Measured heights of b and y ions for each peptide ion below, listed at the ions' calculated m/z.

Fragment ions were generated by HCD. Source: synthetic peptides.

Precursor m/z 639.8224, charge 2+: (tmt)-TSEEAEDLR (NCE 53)
(175.119, 90%) [y1]  (288.203, 100%) [y2]  (331.218, 14%) [b1]
(403.230, 2%) [y3]  (418.250, 10%) [b2]  (547.292, 16%) [b3]
(603.310, 2%) [y5]  (676.335, 14%) [b4]  (747.372, 3%) [b5]

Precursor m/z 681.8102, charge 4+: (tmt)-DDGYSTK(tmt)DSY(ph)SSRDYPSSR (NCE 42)
(175.119, 51%) [y1]  (223.622, 7%) [y4²⁺]  (262.151, 11%) [y2]
(345.197, 27%) [b1]  (349.183, 11%) [y3]  (440.717, 7%) [y7²⁺]
(446.236, 67%) [y4]  (460.224, 52%) [b2]  (484.233, 9%) [y8²⁺]
(517.246, 31%) [b3]  (527.749, 7%) [y9²⁺]  (609.299, 100%) [y5]
(613.327, 12%) [b7²⁺]  (619.617, 3%) [y13³⁺]  (653.300, 22%) [y14³⁺]
(667.638, 9%) [b13³⁺]  (670.840, 55%) [b8²⁺]  (680.309, 26%) [b4]
(682.311, 64%) [y15³⁺]  (692.780, 36%) [y11²⁺]  (705.981, 25%) [b14³⁺]
(714.356, 11%) [b9²⁺]  (724.326, 25%) [y6]  (750.294, 9%) [y12²⁺]
(755.672, 14%) [y17³⁺]  (760.335, 7%) [b15³⁺]  (767.341, 12%) [b5]
(794.015, 8%) [y18³⁺]  (835.871, 4%) [b10²⁺]  (850.707, 14%) [b18³⁺]
(868.389, 6%) [b6]

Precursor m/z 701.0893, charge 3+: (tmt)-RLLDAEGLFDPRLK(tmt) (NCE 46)
(323.234, 4%) [y3²⁺]  (364.237, 5%) [b4²⁺]  (371.760, 100%) [y4²⁺]
(376.276, 31%) [y1]  (386.271, 10%) [b1]  (464.277, 1%) [b6²⁺]
(489.360, 25%) [y2]  (492.787, 2%) [b7²⁺]  (499.355, 4%) [b2]
(612.439, 4%) [b3]  (727.466, 14%) [b4]  (742.514, 5%) [y4]
(927.546, 2%) [b6]  (984.568, 2%) [b7]  (1359.747, 2%) [b10]

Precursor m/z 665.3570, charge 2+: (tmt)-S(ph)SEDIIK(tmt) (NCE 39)
(376.276, 100%) [y1]  (397.169, 17%) [b1]  (489.360, 52%) [y2]
(602.444, 58%) [y3]  (613.243, 6%) [b3]  (717.471, 17%) [y4]
(728.270, 17%) [b4]  (841.354, 5%) [b5]  (846.513, 7%) [y5]
(933.545, 14%) [y6]

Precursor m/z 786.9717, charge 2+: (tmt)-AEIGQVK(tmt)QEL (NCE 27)
(301.207, 24%) [b1]  (430.250, 41%) [b2]  (543.334, 35%) [b3]
(592.874, 29%) [b7²⁺]  (600.355, 6%) [b4]  (656.903, 35%) [b8²⁺]
(721.424, 100%) [b9²⁺]  (728.414, 12%) [b5]  (746.461, 18%) [y4]
(827.482, 18%) [b6]  (845.529, 6%) [y5]  (1030.609, 24%) [y7]
(1143.693, 18%) [y8]  (1272.736, 12%) [y9]

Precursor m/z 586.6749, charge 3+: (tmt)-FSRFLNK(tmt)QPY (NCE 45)
(182.081, 23%) [y1]  (279.134, 100%) [y2]  (310.690, 21%) [b3²⁺]
(377.239, 49%) [b1]  (384.224, 4%) [b4²⁺]  (440.766, 3%) [b5²⁺]
(464.271, 23%) [b2]  (497.787, 11%) [b6²⁺]  (620.372, 5%) [b3]
(647.877, 14%) [y8²⁺]  (676.416, 4%) [b7²⁺]  (740.445, 4%) [b8²⁺]
(764.450, 6%) [y4]  (767.440, 5%) [b4]  (878.493, 4%) [y5]
(880.524, 5%) [b5]  (994.567, 18%) [b6]  (1138.646, 4%) [y7]

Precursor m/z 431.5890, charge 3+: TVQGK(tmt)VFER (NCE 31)
(175.119, 38%) [y1]  (201.123, 9%) [b2]  (226.119, 1%) [y3²⁺]
(304.162, 3%) [y2]  (451.230, 11%) [y3]  (454.282, 4%) [y5²⁺]
(482.793, 46%) [y6²⁺]  (495.303, 1%) [b7²⁺]  (546.822, 100%) [y7²⁺]
(550.298, 11%) [y4]  (596.356, 7%) [y8²⁺]

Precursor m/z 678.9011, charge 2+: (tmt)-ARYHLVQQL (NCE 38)
(132.102, 7%) [y1]  (260.160, 12%) [y2]  (301.207, 3%) [b1]
(379.219, 52%) [b4²⁺]  (388.219, 4%) [y3]  (435.761, 83%) [b5²⁺]
(457.308, 12%) [b2]  (485.295, 77%) [b6²⁺]  (487.287, 1%) [y4]
(549.325, 100%) [b7²⁺]  (613.354, 34%) [b8²⁺]  (620.372, 7%) [b3]
(737.430, 1%) [y6]  (757.431, 19%) [b4]  (870.515, 17%) [b5]
(969.583, 18%) [b6]  (1056.595, 2%) [y8]  (1097.642, 12%) [b7]

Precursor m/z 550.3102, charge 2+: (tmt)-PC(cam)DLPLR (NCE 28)
(175.119, 26%) [y1]  (288.203, 1%) [y2]  (385.256, 5%) [y3]
(487.254, 2%) [b2]  (498.340, 100%) [y4]  (602.281, 98%) [b3]
(613.367, 1%) [y5]  (715.365, 18%) [b4]  (812.417, 2%) [b5]
(925.501, 10%) [b6]

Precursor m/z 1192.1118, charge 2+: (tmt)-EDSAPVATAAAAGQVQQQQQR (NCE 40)
(175.119, 15%) [y1]  (303.178, 5%) [y2]  (359.213, 24%) [b1]
(431.236, 6%) [y3]  (474.240, 100%) [b2]  (559.295, 7%) [y4]
(561.272, 80%) [b3]  (632.309, 73%) [b4]  (687.353, 8%) [y5]
(729.362, 20%) [b5]  (815.412, 9%) [y6]  (828.430, 26%) [b6]
(899.467, 18%) [b7]  (914.480, 7%) [y7]  (1000.515, 9%) [b8]
(1042.539, 3%) [y8]  (1071.552, 8%) [b9]  (1099.560, 14%) [y9]
(1142.589, 9%) [b10]  (1170.597, 13%) [y10]  (1213.626, 6%) [b11]
(1241.635, 13%) [y11]  (1284.663, 3%) [b12]  (1312.672, 13%) [y12]
(1341.685, 2%) [b13]  (1383.709, 13%) [y13]  (1469.743, 2%) [b14]
(1484.756, 12%) [y14]  (1555.794, 13%) [y15]  (1654.862, 3%) [y16]
(1751.915, 22%) [y17]  (1822.952, 3%) [y18]  (1824.929, 1%) [b17]
(1909.984, 7%) [y19]

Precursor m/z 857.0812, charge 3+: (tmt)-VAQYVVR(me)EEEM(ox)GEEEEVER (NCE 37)
(175.119, 100%) [y1]  (304.162, 9%) [y2]  (329.239, 56%) [b1]
(400.276, 25%) [b2]  (403.230, 40%) [y3]  (528.334, 44%) [b3]
(530.329, 10%) [b7²⁺]  (532.273, 32%) [y4]  (594.851, 10%) [b8²⁺]
(659.372, 29%) [b9²⁺]  (661.315, 21%) [y5]  (691.398, 51%) [b4]
(723.893, 36%) [b10²⁺]  (790.358, 11%) [y6]  (797.411, 8%) [b11²⁺]
(825.922, 5%) [b12²⁺]  (889.534, 25%) [b6]  (890.443, 6%) [b13²⁺]
(919.400, 5%) [y7]  (954.964, 6%) [b14²⁺]  (976.422, 32%) [y8]
(1019.485, 10%) [b15²⁺]  (1084.007, 12%) [b16²⁺]  (1121.002, 4%) [y18²⁺]
(1133.541, 5%) [b17²⁺]  (1198.062, 6%) [b18²⁺]  (1252.500, 4%) [y10]

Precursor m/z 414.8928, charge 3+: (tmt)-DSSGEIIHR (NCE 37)
(156.593, 7%) [y2²⁺]  (175.119, 83%) [y1]  (213.135, 6%) [y3²⁺]
(312.178, 61%) [y2]  (345.197, 31%) [b1]  (425.262, 75%) [y3]
(432.229, 27%) [b2]  (519.261, 31%) [b3]  (538.346, 33%) [y4]
(576.283, 86%) [b4]  (667.389, 5%) [y5]  (705.325, 100%) [b5]
(724.410, 5%) [y6]  (818.409, 8%) [b6]